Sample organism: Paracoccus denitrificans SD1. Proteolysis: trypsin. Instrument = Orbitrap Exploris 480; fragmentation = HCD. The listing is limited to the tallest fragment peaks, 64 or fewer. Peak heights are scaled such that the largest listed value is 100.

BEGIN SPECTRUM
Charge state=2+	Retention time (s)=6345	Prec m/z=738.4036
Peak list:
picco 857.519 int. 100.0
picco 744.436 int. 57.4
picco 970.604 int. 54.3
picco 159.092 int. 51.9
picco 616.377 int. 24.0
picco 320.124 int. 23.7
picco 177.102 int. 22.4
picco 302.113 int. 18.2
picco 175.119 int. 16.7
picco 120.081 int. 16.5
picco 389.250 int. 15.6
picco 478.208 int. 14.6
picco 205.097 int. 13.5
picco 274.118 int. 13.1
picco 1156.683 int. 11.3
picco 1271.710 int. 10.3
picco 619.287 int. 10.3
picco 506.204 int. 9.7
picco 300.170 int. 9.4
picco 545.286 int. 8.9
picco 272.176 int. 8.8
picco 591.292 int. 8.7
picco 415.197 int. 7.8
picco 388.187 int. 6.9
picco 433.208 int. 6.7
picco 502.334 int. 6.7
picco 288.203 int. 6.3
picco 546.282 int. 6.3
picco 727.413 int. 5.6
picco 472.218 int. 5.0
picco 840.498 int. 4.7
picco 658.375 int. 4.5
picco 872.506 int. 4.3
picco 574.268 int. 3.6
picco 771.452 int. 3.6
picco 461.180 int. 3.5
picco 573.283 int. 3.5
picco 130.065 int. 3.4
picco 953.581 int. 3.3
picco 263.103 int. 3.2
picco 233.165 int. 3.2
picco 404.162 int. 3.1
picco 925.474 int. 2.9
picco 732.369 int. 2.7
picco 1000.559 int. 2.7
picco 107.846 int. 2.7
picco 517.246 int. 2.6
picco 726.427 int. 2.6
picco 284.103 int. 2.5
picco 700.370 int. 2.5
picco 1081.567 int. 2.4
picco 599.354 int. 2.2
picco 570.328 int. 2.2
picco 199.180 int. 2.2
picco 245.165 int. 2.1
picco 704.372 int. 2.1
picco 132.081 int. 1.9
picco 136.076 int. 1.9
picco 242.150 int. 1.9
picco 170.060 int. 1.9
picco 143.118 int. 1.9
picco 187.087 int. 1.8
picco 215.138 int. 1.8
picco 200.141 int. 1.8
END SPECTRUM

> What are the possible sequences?
GFDWLLQNLTIR
Match confidence: 99%
Close rivals: none in contention

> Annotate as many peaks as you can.
120.081 = immonium F, 159.092 = immonium W, 175.119 = y1, 177.102 = a2, 187.087 = b2-18, 205.097 = b2, 215.138 = internal LT, 242.150 = internal LQ, 263.103 = internal FD, 272.176 = internal WL-28, 288.203 = y2, 300.170 = internal WL, 302.113 = b3-18, 320.124 = b3, 389.250 = y3, 415.197 = internal DWL, 478.208 = a4, 502.334 = y4, 506.204 = b4, 570.328 = y9-17^2, 591.292 = a5, 599.354 = y5-17, 616.377 = y5, 619.287 = b5, 704.372 = a6, 726.427 = y6-18, 727.413 = y6-17, 732.369 = b6, 744.436 = y6, 840.498 = y7-17, 857.519 = y7, 953.581 = y8-17, 970.604 = y8, 1156.683 = y9, 1271.710 = y10